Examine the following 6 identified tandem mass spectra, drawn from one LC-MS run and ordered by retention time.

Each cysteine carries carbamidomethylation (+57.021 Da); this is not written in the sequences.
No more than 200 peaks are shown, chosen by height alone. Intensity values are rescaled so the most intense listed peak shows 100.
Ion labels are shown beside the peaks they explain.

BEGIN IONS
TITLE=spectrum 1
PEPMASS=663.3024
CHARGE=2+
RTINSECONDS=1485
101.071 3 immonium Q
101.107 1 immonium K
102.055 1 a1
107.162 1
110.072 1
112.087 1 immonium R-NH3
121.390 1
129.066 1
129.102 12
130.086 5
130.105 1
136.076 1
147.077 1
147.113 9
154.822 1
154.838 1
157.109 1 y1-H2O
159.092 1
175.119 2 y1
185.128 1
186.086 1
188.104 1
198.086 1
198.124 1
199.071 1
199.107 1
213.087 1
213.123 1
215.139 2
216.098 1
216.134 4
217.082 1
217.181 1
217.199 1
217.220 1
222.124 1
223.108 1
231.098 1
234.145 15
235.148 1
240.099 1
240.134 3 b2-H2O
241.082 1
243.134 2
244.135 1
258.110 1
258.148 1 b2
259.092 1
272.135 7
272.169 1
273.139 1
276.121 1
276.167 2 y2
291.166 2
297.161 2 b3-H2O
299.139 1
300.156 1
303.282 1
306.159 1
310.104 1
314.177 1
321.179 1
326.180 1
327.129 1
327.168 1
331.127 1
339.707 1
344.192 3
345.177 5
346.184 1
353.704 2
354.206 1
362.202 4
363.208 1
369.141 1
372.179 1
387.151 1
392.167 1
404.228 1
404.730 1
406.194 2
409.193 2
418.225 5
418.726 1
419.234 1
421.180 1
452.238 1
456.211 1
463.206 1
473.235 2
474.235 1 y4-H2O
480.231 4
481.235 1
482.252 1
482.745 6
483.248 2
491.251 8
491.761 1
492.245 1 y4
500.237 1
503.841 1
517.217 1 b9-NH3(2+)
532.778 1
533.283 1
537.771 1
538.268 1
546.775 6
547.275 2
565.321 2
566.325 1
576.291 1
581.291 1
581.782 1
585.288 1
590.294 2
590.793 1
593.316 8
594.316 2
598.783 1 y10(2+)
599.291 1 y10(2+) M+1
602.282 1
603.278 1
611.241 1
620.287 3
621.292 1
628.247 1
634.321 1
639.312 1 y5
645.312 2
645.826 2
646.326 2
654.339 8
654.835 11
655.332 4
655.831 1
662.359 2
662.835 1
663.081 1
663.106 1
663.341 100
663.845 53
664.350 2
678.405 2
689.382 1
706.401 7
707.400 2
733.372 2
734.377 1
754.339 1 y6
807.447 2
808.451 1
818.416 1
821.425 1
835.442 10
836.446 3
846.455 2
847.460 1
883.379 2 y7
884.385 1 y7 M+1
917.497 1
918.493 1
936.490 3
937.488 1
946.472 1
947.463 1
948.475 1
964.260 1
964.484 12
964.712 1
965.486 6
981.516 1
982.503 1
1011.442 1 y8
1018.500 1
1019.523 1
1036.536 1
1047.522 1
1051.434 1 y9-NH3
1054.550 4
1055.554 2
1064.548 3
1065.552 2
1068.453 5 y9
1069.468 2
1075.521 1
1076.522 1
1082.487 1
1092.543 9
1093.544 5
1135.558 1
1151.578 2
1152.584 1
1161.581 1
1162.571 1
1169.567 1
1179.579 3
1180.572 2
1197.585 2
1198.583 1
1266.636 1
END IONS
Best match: EKGQEDFSETR, 0.90
Protein: Isoform 3 of Microtubule-associated protein 4 (MAP4, P27816-3); Residues: 434-444
Looks chimeric with: RDHALLEEQSK (2+, m/z 663.34): y1 147.113, y2 234.145, b2 272.135, y3 362.202, b3 409.193, b4 480.231, y4 491.251, b5 593.316, y5 620.287, b6 706.401, y6 733.372, b7 835.442, y7 846.455, y8 917.497, b8 964.484, y9 1054.550, b9 1092.543, b10 1179.579

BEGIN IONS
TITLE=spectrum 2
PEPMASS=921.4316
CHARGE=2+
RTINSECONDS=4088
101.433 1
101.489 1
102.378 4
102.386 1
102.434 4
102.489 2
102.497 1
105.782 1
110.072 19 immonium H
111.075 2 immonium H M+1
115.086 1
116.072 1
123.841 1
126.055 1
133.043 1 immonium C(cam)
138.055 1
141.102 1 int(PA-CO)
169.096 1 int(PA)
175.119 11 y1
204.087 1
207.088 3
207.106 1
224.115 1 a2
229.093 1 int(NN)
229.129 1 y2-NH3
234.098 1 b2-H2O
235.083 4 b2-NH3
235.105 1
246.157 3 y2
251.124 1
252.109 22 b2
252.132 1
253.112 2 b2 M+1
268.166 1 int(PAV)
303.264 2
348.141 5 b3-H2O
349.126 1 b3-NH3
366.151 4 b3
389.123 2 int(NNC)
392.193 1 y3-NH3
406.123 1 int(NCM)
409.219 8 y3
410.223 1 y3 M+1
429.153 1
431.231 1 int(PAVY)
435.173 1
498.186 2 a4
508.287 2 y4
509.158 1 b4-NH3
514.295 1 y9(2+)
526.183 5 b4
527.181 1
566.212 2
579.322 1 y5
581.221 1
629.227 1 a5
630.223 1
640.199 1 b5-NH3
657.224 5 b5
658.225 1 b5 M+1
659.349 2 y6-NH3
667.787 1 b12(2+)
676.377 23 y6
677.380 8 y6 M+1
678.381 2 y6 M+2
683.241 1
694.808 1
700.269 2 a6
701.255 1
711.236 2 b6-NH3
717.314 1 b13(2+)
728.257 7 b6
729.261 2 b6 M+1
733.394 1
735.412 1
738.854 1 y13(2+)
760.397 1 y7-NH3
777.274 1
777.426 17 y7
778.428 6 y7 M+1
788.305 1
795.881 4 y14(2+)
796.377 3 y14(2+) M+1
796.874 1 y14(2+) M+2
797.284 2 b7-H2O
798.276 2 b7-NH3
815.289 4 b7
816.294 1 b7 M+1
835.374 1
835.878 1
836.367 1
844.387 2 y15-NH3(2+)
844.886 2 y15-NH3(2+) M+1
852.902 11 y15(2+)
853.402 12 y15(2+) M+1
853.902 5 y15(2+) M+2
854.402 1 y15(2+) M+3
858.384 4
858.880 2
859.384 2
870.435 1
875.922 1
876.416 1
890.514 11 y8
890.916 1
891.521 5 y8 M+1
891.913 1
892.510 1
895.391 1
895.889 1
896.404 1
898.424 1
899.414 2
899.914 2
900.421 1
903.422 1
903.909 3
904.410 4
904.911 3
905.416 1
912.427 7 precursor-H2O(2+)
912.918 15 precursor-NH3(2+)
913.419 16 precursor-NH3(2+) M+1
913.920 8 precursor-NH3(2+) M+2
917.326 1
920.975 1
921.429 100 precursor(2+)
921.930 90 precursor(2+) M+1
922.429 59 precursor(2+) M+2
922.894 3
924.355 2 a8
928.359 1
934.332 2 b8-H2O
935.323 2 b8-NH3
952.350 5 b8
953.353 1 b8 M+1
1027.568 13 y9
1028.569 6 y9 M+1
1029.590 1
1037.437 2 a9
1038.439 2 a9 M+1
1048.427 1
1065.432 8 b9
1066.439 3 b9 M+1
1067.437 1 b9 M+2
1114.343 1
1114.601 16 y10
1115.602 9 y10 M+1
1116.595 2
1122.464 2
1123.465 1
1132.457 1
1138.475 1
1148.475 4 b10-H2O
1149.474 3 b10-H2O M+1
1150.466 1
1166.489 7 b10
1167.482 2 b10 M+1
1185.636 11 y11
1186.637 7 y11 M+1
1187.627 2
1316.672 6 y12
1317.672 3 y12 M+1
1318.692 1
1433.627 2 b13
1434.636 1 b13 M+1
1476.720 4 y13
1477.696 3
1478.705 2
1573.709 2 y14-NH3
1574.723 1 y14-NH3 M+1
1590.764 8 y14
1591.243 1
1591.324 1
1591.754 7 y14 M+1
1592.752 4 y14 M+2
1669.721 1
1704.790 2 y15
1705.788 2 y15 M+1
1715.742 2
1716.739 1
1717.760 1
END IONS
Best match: HNNCMASHLTPAVYAR, 0.99
Protein: Creatine kinase U-type, mitochondrial (CKMT1A, P12532); Residues: 59-74

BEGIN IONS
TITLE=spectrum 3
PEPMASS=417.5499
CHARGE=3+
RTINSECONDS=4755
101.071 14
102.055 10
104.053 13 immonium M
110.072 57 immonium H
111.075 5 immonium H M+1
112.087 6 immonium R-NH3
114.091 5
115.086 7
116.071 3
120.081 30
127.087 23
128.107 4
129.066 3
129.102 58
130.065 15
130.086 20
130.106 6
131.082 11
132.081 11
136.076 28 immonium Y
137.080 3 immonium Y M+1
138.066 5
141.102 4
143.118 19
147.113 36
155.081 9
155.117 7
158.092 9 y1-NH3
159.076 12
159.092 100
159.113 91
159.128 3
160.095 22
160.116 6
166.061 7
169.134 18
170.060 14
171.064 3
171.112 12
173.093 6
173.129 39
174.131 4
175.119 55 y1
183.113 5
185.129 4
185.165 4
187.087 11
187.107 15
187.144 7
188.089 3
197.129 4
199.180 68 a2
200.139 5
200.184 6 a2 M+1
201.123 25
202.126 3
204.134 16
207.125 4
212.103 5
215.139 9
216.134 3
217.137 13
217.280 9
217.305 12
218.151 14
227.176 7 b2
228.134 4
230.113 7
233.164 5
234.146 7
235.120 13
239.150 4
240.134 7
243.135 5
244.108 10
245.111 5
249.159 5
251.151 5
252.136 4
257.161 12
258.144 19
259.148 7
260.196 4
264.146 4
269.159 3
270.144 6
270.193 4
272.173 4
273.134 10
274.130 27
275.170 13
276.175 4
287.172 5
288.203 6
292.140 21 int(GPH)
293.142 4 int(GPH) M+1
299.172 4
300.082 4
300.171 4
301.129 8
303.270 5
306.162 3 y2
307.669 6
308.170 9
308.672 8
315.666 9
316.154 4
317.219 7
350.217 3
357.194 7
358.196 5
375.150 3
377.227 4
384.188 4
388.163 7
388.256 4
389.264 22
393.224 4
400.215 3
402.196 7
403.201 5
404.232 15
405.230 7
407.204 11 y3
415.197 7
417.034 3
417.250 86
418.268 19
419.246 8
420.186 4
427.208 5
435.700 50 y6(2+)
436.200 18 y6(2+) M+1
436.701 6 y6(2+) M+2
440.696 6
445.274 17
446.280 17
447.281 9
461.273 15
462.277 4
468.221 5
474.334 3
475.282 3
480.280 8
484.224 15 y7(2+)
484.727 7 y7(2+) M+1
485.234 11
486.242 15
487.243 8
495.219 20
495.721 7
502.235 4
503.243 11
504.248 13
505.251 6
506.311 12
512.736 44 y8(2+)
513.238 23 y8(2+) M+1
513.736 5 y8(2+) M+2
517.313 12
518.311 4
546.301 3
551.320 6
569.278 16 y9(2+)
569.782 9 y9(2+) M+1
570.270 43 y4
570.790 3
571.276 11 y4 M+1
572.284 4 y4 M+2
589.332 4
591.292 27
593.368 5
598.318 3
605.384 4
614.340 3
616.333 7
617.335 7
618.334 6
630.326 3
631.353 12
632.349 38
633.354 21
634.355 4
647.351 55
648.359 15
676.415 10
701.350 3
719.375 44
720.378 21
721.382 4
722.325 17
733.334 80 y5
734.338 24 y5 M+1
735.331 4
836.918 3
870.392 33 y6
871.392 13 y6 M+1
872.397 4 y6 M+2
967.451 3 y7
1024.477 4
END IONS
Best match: LIGPHYYTMR, 0.99
Protein: Solute carrier family 7 member 14 (SLC7A14, Q8TBB6); Residues: 536-545

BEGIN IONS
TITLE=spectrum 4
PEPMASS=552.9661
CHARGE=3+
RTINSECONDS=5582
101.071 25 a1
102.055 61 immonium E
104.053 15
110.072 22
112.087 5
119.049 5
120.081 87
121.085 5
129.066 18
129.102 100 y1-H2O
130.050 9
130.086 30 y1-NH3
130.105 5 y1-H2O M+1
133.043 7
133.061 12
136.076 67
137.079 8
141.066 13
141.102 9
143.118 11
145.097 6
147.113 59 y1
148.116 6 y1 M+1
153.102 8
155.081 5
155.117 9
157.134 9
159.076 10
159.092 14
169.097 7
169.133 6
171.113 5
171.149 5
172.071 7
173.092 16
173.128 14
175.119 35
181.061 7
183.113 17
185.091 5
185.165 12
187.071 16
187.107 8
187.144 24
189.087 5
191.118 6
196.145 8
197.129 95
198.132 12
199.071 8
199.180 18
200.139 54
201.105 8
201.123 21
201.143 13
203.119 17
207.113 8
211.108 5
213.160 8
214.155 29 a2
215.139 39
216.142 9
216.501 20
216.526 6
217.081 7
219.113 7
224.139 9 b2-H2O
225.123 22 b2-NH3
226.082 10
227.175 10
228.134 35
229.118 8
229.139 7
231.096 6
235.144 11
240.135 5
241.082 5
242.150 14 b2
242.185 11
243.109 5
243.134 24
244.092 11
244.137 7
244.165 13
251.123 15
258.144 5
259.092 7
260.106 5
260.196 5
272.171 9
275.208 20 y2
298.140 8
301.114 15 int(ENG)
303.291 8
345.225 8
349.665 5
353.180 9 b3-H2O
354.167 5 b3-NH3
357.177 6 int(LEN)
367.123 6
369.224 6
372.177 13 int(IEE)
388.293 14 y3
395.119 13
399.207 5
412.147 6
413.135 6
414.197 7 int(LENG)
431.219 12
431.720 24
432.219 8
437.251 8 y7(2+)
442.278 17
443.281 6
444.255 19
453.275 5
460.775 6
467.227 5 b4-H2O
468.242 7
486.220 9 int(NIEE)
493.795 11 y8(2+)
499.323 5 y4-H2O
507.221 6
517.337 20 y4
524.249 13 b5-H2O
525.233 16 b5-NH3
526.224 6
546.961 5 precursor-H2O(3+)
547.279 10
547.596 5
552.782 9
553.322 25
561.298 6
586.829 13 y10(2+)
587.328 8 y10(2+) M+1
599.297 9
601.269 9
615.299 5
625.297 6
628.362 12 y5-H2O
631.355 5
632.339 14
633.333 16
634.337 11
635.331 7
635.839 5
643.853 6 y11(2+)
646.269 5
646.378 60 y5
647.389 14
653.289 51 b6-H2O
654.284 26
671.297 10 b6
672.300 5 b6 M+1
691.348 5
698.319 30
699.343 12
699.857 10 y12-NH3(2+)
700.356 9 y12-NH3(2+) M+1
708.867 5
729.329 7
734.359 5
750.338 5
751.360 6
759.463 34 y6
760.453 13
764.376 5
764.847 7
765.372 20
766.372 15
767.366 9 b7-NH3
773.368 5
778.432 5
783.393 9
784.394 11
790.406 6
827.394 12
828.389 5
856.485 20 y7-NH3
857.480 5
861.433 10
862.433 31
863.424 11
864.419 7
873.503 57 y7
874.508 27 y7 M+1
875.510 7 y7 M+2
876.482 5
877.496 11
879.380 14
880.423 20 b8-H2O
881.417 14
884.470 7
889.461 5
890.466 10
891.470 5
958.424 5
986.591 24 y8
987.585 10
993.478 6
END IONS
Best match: QLENGEINIEELKK, 0.99
Protein: Dual specificity calcium/calmodulin-dependent 3',5'-cyclic nucleotide phosphodiesterase 1B (PDE1B, Q01064); Residues: 45-58

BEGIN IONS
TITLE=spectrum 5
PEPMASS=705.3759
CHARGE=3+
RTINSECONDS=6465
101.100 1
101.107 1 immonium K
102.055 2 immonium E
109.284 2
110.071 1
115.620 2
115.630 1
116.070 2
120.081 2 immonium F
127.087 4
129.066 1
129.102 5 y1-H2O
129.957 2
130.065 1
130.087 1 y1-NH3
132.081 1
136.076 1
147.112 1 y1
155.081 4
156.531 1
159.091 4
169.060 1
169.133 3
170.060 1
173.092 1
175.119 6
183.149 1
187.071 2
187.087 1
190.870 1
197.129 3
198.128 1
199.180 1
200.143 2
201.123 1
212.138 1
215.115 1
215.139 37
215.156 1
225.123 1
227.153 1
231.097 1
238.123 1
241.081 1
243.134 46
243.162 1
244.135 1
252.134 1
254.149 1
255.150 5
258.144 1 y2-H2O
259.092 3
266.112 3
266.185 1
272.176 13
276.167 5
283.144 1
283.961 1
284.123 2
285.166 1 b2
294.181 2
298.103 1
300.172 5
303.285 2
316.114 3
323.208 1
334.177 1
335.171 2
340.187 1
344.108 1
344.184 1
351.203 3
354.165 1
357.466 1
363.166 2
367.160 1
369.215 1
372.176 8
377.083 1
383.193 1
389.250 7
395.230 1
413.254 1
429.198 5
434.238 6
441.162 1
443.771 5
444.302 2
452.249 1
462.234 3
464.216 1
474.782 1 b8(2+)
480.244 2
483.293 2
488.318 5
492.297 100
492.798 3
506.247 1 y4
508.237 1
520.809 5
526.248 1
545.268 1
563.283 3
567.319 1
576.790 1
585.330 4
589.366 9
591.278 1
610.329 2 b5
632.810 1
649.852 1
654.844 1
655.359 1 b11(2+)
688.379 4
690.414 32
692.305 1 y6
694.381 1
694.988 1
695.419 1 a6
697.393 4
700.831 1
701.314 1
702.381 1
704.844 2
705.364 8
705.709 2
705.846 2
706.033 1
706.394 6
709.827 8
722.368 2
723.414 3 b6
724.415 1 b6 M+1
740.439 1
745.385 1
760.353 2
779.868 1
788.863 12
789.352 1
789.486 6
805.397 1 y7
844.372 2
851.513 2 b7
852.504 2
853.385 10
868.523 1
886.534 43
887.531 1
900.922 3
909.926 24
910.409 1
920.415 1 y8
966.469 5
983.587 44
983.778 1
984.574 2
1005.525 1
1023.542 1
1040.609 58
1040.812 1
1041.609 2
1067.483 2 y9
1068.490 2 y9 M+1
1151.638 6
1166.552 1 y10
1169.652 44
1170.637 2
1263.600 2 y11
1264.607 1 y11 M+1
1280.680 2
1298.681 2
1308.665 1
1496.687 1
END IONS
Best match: QRPEVIKPVFDLGETEEK, 0.90
Protein: MAP kinase-activating death domain protein (MADD, Q8WXG6); Residues: 1138-1155

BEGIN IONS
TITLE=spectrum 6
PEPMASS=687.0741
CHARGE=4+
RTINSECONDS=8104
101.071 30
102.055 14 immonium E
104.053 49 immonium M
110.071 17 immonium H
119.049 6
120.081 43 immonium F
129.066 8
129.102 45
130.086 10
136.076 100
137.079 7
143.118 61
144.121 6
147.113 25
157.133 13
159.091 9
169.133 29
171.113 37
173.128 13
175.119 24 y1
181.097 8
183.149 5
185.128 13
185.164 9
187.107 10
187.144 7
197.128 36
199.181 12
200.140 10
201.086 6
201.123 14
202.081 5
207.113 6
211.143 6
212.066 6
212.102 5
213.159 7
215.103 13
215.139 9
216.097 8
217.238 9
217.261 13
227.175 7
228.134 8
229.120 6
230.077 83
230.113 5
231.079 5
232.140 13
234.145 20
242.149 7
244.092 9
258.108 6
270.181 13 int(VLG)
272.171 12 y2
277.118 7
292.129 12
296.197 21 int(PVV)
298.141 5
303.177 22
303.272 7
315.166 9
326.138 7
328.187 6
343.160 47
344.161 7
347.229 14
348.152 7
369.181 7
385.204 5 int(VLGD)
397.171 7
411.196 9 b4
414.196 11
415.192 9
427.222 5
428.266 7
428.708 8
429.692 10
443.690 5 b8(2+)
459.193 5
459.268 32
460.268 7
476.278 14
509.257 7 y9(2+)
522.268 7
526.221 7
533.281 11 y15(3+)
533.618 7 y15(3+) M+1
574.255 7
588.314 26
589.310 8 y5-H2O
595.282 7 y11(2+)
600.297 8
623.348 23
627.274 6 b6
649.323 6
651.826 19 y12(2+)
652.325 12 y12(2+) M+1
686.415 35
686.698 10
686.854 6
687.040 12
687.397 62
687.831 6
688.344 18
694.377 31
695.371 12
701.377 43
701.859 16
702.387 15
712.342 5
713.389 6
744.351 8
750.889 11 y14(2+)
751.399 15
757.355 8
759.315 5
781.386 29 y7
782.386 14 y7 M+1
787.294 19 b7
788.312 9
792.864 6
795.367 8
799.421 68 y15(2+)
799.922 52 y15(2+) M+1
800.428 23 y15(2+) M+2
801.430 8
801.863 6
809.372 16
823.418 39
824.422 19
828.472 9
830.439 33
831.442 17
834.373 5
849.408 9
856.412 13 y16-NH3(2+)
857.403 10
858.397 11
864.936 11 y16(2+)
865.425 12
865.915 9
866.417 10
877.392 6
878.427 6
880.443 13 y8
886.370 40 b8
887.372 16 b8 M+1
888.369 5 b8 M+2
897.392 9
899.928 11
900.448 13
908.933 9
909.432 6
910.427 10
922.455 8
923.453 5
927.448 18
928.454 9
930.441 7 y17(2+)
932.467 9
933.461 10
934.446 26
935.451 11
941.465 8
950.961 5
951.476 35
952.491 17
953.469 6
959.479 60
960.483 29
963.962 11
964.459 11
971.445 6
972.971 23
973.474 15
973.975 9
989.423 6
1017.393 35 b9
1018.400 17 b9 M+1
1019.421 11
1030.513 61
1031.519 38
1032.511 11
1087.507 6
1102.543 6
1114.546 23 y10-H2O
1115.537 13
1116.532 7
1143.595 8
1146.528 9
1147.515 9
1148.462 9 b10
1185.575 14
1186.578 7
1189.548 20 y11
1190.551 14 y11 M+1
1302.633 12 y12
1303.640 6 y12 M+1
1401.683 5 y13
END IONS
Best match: SSVHSECVMMPVVLGDHVSSSTFPR, 0.99
Protein: Disks large-associated protein 2 (DLGAP2, Q9P1A6); Residues: 138-162

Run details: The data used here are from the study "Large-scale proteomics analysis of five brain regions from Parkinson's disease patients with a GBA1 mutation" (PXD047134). Sample origin: Homo sapiens. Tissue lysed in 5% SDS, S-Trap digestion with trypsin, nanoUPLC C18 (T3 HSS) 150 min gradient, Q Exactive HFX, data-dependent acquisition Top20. The proteins underwent trypsin digestion. Ions fragmented via HCD.